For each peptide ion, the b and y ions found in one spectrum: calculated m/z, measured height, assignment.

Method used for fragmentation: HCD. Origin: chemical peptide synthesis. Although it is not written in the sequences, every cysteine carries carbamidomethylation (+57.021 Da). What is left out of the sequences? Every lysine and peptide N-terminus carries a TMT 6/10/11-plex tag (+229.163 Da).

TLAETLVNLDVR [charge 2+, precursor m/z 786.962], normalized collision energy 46
1129.621 → 1 [y10+]
1071.625 → 1 [b8+]
1058.584 → 1 [y9+]
957.582 → 2 [b7+]
929.541 → 3 [y8+]
858.513 → 8 [b6+]
828.494 → 1 [y7+]
745.429 → 24 [b5+]
715.410 → 2 [y6+]
644.382 → 27 [b4+]
515.339 → 17 [b3+]
502.298 → 1 [y4+]
465.274 → 2 [y8++]
444.302 → 19 [b2+]
389.214 → 3 [y3+]
331.218 → 28 [b1+]
274.187 → 100 [y2+]
175.119 → 46 [y1+]

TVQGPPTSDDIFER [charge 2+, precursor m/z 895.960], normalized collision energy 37
1616.801 → 6 [b13+]
1487.758 → 1 [b12+]
1460.702 → 10 [y13+]
1361.633 → 7 [y12+]
1340.690 → 4 [b11+]
1233.575 → 28 [y11+]
1227.605 → 26 [b10+]
1176.553 → 23 [y10+]
1112.578 → 9 [b9+]
1079.500 → 13 [y9+]
997.552 → 2 [b8+]
982.448 → 4 [y8+]
910.520 → 5 [b7+]
881.400 → 6 [y7+]
794.368 → 5 [y6+]
712.419 → 6 [b5+]
679.341 → 61 [y5+]
615.366 → 64 [b4+]
588.780 → 4 [y10++]
564.314 → 100 [y4+]
558.345 → 74 [b3+]
540.254 → 1 [y9++]
451.230 → 13 [y3+]
430.286 → 61 [b2+]
331.218 → 92 [b1+]
304.162 → 7 [y2+]
175.119 → 67 [y1+]

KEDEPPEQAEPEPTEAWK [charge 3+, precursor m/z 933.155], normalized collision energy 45
1283.688 → 3 [b7+]
1186.631 → 2 [y8+]
1057.593 → 3 [b5+]
960.540 → 30 [b4+]
863.482 → 9 [y5+]
831.498 → 55 [b3+]
806.417 → 2 [b10++]
762.435 → 11 [y4+]
716.471 → 7 [b2+]
706.377 → 9 [b8++]
642.348 → 15 [b7++]
633.392 → 26 [y3+]
587.428 → 13 [b1+]
577.827 → 4 [b6++]
562.355 → 34 [y2+]
529.300 → 48 [b5++]
480.771 → 26 [y6++]
416.252 → 100 [b3++]
376.276 → 47 [y1+]
358.739 → 8 [b2++]
294.218 → 3 [b1++]